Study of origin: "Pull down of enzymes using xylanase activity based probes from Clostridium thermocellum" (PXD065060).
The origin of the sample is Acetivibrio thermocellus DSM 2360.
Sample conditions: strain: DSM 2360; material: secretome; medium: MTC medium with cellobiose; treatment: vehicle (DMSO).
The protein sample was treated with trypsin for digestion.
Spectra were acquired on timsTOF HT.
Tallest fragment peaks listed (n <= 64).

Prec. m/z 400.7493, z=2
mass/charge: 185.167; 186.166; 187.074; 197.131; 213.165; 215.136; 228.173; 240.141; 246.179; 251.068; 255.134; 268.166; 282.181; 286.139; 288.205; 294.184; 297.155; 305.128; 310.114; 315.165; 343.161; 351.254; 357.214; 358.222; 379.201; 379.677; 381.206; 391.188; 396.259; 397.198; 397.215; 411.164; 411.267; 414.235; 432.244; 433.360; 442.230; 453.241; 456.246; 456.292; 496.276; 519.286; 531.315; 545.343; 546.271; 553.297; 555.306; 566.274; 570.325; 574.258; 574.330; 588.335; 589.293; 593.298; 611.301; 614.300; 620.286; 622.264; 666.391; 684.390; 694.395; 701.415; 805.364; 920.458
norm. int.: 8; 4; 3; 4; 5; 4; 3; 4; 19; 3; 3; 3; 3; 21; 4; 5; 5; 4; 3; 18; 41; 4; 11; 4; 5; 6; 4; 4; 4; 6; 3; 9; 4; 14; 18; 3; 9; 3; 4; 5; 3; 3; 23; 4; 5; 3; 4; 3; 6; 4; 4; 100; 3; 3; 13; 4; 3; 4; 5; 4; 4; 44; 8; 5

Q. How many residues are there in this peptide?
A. It has 8 residues.

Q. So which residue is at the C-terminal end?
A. Lysine, i.e. K.

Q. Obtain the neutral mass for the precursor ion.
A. 799.484 Da, obtained as 2 × (m/z − 1.00728).

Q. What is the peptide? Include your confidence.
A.
  VIGVGEVK	99%

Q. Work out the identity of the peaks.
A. 588.34 [y6], 701.42 [y7], 343.16 [int. GVGE], 531.32 [y5], 286.14 [int. VGE], 246.18 [y2], 432.24 [y4], 414.24 [y4-H2O], 357.21 [y3-H2O], 185.17 [a2], 570.33 [y6-H2O], 684.39 [y7-NH3], 555.31 [b6]

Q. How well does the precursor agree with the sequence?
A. m/z calculated: 400.7475. Resulting error: +4.6 ppm.

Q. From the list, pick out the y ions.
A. y2, y4, y5, y6 and y7.

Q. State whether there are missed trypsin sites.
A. The peptide contains none.

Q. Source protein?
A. Uncharacterized protein (Cthe_1372, A3DF75), residues 68 to 75.